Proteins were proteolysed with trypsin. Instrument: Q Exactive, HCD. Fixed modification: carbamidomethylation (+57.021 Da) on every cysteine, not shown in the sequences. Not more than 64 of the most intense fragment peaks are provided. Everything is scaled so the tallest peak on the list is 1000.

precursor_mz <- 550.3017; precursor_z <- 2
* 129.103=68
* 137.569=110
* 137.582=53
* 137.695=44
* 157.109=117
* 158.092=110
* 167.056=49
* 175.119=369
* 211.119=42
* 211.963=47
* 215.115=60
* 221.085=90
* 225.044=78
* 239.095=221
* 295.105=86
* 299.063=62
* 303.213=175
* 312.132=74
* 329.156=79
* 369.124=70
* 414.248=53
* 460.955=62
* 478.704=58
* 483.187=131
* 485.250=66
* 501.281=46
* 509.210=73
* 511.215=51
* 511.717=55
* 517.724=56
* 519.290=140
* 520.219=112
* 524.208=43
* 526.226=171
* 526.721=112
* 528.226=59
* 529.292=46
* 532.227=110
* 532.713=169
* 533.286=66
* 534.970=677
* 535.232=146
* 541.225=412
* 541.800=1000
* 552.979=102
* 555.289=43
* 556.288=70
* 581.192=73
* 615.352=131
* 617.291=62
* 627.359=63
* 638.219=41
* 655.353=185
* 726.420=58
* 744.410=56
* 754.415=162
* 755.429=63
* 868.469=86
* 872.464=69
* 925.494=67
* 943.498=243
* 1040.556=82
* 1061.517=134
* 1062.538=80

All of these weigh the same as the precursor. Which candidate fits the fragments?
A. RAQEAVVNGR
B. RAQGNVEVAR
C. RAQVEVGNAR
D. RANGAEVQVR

Option A.

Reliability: 99%
Matched peaks:
m/z 157.109: y1-H2O+
m/z 158.092: y1-NH3+
m/z 175.119: y1+
m/z 211.119: b2-NH3+
m/z 215.115: y2-NH3+
m/z 329.156: y3-NH3+
m/z 485.250: b4+
m/z 541.800: precursor-NH3++
m/z 556.288: b5+
m/z 615.352: y6+
m/z 627.359: a6+
m/z 655.353: b6+
m/z 744.410: y7+
m/z 754.415: b7+
m/z 868.469: b8+
m/z 872.464: y8+
m/z 925.494: b9+
m/z 943.498: y9+